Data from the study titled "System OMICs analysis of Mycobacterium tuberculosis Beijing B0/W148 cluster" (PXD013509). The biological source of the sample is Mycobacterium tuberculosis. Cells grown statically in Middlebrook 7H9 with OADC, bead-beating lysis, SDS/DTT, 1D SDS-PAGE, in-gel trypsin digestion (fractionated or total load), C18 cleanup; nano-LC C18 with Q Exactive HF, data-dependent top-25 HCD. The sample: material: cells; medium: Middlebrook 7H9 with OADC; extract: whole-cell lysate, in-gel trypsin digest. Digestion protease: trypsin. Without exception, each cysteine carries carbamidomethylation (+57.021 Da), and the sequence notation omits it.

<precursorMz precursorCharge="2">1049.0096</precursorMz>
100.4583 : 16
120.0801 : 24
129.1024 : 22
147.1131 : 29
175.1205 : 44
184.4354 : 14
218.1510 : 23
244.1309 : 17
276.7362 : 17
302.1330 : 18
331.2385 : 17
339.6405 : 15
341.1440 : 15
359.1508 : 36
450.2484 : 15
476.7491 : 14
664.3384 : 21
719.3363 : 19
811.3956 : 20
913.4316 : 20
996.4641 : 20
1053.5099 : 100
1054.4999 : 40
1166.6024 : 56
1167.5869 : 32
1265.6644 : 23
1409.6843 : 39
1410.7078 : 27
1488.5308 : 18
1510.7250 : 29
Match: VDSGVETGSVIGGQFDSMLAK, probability 99%
Elemental formula: C89H145N23O33S
Calculated monoisotopic mass: 2096.0096 Da
Explained intensity: 62%
Backbone bonds with an ion: 12 of 20
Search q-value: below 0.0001
Taxon: Mycobacterium tuberculosis
Precursor neutral mass: 2096.005 Da
Fragment annotation:
147.1131  y1 +K
218.1510  y2 +A
331.2385  y3 +L
664.3384  y6 +DSM
811.3956  y7 +F
996.4641  y9 +GQ
1053.5099  y10 +G
1166.6024  y11 +I
1265.6644  y12 +V
1409.6843  y14 +GS
302.1330  b3 +VDS
359.1508  b4 +G
129.1024  y1-H2O
341.1440  b4-H2O
913.4316  b10-H2O
244.1309  internal-SGV
120.0801  Imm-F